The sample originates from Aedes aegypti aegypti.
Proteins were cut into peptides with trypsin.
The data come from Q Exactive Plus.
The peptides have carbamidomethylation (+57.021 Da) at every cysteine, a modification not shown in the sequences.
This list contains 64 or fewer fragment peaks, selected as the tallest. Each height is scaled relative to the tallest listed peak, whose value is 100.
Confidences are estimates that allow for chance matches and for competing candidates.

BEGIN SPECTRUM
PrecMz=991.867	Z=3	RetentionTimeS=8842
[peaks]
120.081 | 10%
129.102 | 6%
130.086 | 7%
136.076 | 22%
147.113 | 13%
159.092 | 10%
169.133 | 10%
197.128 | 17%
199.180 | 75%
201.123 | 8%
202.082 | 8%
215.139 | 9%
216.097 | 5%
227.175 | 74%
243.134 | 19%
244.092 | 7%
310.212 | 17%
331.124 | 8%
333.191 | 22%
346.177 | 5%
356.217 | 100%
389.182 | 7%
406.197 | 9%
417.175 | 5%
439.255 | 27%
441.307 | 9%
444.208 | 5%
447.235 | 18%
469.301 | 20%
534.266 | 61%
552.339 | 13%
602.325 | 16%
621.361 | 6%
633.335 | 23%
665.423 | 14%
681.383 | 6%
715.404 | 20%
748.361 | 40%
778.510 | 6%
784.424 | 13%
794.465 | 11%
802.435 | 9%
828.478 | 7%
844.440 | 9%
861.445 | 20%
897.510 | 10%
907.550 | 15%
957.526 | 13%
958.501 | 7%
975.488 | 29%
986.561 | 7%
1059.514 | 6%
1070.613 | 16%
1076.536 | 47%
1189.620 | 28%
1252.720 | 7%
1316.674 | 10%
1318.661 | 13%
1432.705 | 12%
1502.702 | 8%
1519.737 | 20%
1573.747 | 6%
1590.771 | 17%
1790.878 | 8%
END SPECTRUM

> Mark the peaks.
147.113 y(1)
333.191 y(2)
447.235 y(3)
534.266 y(4)
633.335 y(5)
748.361 y(6)
861.445 y(7)
975.488 y(8)
1076.536 y(9)
1189.620 y(10)
1318.661 y(11)
1432.705 y(12)
1519.737 y(13)
1590.771 y(14)
1790.878 y(16)
227.175 b(2)
356.217 b(3)
469.301 b(4)
665.423 b(6)
778.510 b(7)
907.550 b(8)
1070.613 b(9)
129.102 y(1)-18
130.086 y(1)-17
1059.514 y(9)-17
1502.702 y(13)-17
1573.747 y(14)-17
1252.720 b(11)-18
199.180 a(2)
441.307 a(4)
169.133 internal PV-28
197.128 internal PV
201.123 internal LS
202.082 internal SN
215.139 internal LT
216.097 internal TN
243.134 internal IE
244.092 internal NE
310.212 internal LPV
331.124 internal SNE
406.197 internal LEY
439.255 internal ELPV
444.208 internal SNEL
715.404 internal PVLEYL
136.076 immonium Y
159.092 immonium W

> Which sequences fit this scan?
IIELPVLEYLSLASNELTNLDVSNWK (0.99)

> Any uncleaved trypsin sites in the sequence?
Count: 0.

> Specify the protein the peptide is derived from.
AAEL001401-PA (AaeL_AAEL001401, A0A1S4EYN3), residues 185 to 210.

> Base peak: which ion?
m/z: 356.217 | Ion: b(3) | Description: the first 3 residues (IIE), charge 1+

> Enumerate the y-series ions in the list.
y1, y2, y3, y4, y5, y6, y7, y8, y9, y10, y11, y12, y13, y14 and y16.